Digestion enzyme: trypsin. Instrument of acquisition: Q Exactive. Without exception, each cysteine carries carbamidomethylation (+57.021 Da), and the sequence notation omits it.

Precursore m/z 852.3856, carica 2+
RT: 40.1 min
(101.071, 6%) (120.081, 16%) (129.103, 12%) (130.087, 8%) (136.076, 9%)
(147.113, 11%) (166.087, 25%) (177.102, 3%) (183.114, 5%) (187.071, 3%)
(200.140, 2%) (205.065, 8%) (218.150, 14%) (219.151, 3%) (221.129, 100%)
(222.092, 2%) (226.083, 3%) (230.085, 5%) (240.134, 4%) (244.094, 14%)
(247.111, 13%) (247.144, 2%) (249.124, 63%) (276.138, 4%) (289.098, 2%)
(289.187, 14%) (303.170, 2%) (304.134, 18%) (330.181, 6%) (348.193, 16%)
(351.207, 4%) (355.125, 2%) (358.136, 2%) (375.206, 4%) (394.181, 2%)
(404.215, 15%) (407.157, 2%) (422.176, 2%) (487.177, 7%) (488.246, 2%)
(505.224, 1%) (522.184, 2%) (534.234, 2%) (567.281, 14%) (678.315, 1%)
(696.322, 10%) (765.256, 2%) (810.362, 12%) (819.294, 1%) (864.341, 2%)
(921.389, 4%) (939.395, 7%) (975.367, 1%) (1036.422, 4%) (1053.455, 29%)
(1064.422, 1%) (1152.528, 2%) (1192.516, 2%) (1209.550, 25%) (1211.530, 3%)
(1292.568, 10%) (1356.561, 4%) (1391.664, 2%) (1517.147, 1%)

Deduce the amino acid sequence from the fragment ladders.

Precursor at m/z 852.3856 and 2+, hence neutral mass 1702.757 Da.

y series (read from the C-terminus; start 19.018, water plus a proton):
y1 147.113: +128.095 = K
y2 218.150: +71.037 = A
y3 289.187: +71.037 = A
y4 404.215: +115.028 = D
y5 567.281: +163.066 = Y
y6 696.322: +129.041 = E
y7 810.362: +114.040 = N
y8 939.395: +129.033 = E
y9 1053.455: +114.060 = N
y10 1152.528: +99.073 = V
y11 1209.550: +57.022 = G
Remainder from the last y ion to MH+: 494.21 = a gap, left open

The b series goes from the N-terminus, and its starting value is a proton (1.007):
b2 249.124: +248.117 = a gap that fits F + T (order open)
b3 348.193: +99.069 = V

b 348.193 plus y 1209.550 differs from the neutral mass plus two protons by 147.03 = M(+15.99)

Putting the steps together: [248.117]VM[Oxidation]GVNENEYDAAK. This is not a full sequence.

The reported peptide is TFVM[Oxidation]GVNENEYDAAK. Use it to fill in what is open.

248.117: TF, 248.116 by calculation
The peptide's calculated mass is 1702.751 Da.

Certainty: very strong
Labelled peaks: [(120.081, "F immonium"), (129.103, "y1-H2O"), (130.087, "y1-NH3"), (136.076, "Y immonium"), (147.113, "y1"), (187.071, "internal DA"), (200.140, "y2-H2O"), (205.065, "internal M[Oxidation]G"), (218.150, "y2"), (219.151, "internal FV-CO"), (221.129, "a2"), (226.083, "internal NE-H2O"), (244.094, "internal NE"), (247.111, "internal VM[Oxidation]"), (247.144, "internal FV"), (249.124, "b2"), (289.187, "y3"), (304.134, "internal VM[Oxidation]G"), (330.181, "b3-H2O"), (348.193, "b3"), (358.136, "internal NEN"), (394.181, "internal FVM[Oxidation]"), (404.215, "y4"), (407.157, "internal NEY"), (487.177, "internal NENE"), (522.184, "internal NEYD"), (534.234, "b5-H2O"), (567.281, "y5"), (678.315, "y6-H2O"), (696.322, "y6"), (810.362, "y7"), (921.389, "y8-H2O"), (939.395, "y8"), (1036.422, "y9-NH3"), (1053.455, "y9"), (1152.528, "y10"), (1192.516, "y11-NH3"), (1209.550, "y11"), (1356.561, "y12")]